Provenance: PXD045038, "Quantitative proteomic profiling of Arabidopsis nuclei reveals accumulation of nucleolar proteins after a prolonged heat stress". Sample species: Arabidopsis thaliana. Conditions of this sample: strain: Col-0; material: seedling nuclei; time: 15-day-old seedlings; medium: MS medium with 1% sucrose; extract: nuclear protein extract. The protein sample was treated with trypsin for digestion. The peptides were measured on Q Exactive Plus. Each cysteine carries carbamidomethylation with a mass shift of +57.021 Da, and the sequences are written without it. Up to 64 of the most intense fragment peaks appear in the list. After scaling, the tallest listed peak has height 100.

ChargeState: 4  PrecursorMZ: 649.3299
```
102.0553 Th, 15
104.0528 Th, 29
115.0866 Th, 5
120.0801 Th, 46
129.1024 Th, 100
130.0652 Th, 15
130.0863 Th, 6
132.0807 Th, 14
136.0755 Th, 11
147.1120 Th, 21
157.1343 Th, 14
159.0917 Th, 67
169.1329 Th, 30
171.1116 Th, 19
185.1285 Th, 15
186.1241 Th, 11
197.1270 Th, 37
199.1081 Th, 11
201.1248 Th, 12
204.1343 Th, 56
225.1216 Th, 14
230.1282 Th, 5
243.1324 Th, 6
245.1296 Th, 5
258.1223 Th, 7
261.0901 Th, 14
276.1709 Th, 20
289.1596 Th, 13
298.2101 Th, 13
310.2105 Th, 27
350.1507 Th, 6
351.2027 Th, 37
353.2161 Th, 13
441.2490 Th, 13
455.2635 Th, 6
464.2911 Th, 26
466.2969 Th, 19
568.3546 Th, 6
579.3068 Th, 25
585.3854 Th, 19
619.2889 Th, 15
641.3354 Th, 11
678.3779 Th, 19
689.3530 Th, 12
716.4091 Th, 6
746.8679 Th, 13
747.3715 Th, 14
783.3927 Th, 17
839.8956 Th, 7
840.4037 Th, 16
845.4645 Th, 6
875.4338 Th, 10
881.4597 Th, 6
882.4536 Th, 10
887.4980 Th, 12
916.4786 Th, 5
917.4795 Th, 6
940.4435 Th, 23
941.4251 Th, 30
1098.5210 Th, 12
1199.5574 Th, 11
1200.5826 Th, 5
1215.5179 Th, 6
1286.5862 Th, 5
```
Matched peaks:
ion	m/z
y1	147.1120
y2	204.1343
y3	351.2027
y4	464.2911
y5	579.3068
y6	678.3779
y12^2	689.3530
y13^2	746.8679
y14^2	839.8956
y15^2	875.4338
b2	276.1709
b5	585.3854
b6	716.4091
b7	845.4645
b8	916.4786
y1-H2O	129.1024
y1-NH3	130.0863
y2-H2O	186.1241
b4-NH3	455.2635
b5-NH3	568.3546
b10-NH3	1200.5826
int. AL-CO	157.1343
int. PV-CO	169.1329
int. AL	185.1285
int. PV	197.1270
int. AW-CO	230.1282
int. IM	245.1296
int. AW	258.1223
int. ME	261.0901
int. PVI	310.2105
int. PVIMEA	641.3354
immonium E	102.0553
immonium M	104.0528
immonium F	120.0801
immonium W	159.0917
y13^2 isotope	747.3715
Best hit: FKPVIMEAWDEDRDALVDLFGK
Confidence: 99%
PTMs: none
Molecular formula: C119H180N28O35S
Calculated monoisotopic mass: 2593.2887 Da
Cleavages seen: 13 of 21
Protein: Ribosomal RNA small subunit methyltransferase G (At2g45990, A0A178W200)
Observed mass: 2593.290 Da
Residues the ladder does not order: F1-K2, P3-I5, E11-L16